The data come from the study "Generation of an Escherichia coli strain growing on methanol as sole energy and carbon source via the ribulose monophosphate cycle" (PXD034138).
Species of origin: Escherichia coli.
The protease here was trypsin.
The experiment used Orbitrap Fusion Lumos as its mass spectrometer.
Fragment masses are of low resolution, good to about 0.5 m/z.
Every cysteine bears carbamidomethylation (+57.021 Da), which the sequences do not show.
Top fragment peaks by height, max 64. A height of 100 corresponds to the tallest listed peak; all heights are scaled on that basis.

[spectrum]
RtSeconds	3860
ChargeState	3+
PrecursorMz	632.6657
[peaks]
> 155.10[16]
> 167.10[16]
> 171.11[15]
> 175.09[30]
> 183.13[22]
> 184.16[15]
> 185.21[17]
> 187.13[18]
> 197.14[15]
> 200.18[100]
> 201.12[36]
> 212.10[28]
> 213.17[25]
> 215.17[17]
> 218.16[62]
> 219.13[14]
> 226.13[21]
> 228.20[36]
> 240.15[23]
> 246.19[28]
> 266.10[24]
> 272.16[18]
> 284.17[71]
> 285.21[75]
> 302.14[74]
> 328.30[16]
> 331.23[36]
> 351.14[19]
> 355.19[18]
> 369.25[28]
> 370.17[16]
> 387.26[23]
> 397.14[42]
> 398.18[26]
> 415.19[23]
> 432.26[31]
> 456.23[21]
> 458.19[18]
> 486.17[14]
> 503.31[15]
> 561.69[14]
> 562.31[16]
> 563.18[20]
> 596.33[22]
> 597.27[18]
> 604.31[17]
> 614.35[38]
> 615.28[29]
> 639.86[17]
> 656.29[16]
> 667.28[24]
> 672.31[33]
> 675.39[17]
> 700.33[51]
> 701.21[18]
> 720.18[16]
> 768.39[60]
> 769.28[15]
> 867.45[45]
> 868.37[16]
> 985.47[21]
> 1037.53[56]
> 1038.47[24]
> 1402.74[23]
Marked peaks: [(246.19, "y2 +VK"), (458.19, "y4 +VI"), (675.39, "y6 +GC"), (985.47, "y9 +PNV"), (667.28, "y12(2+) +HPN"), (768.39, "y14(2+) +TT"), (563.18, "b5"), (700.33, "b6 +H"), (456.23, "b8(2+) +PN"), (639.86, "b12(2+)"), (720.18, "b13(2+) +C"), (228.20, "y2-H2O"), (197.14, "b2-NH3"), (561.69, "b10(2+) or y15(3+)"), (701.21, "b6 M+1")]
Proposed peptide: GRFTTHPNPNVGCVIVK, probability 98%
Modified residues: only the fixed ones | Molecular formula: C83H134N26O23S | Calculated monoisotopic mass: 1894.9836 Da | Error: -4.4 ppm | Share of listed intensity explained: 21% | Bonds covered: 8 of 16 | From protein: Riboflavin biosynthesis protein RibD (ribD, P25539) | Precursor neutral mass: 1894.975 Da